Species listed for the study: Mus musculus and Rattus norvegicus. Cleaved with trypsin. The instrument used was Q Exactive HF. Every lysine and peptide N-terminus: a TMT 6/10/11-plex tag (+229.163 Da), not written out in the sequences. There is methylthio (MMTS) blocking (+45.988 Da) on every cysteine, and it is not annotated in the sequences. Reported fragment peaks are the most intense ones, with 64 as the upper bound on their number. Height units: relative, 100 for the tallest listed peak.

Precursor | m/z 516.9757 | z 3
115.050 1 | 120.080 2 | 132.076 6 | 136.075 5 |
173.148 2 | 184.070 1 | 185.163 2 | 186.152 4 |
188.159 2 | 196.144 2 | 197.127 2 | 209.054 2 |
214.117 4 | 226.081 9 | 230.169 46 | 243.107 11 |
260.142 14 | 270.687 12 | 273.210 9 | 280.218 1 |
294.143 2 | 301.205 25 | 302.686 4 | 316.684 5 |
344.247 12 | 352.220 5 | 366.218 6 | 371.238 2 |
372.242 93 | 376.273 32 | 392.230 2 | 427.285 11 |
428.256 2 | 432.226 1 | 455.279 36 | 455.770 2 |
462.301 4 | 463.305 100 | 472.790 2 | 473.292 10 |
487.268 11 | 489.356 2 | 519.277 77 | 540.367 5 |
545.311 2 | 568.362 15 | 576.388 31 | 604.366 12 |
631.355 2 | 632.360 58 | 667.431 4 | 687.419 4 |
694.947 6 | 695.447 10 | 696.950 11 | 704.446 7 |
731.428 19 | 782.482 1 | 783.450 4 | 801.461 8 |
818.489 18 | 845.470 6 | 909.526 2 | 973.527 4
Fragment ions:
214.117,int(VN)
230.169,tag ion
243.107,int(NQ)
273.210,a1
301.205,b1
344.247,a2
372.242,b2
376.273,y1
455.279,b3-CH4SO
463.305,y2
519.277,b3
568.362,b4-CH4SO
576.388,y3
604.366,a4
632.360,b4
667.431,b5-CH4SO
687.419,y4-NH3
704.446,y4
731.428,b5
801.461,y5-NH3
818.489,y5
845.470,b6
909.526,b7-CH4SO
973.527,b7
Ranking:
1) AAM[+15.9949]IVNQLSK, almost certain, 99%
Modified residues: oxidation on M3
Chemical formula: C62[13C]8H123N15[15N]2O19S
Theoretical neutral mass: 1547.9111 Da
Bond coverage: 9 of 9
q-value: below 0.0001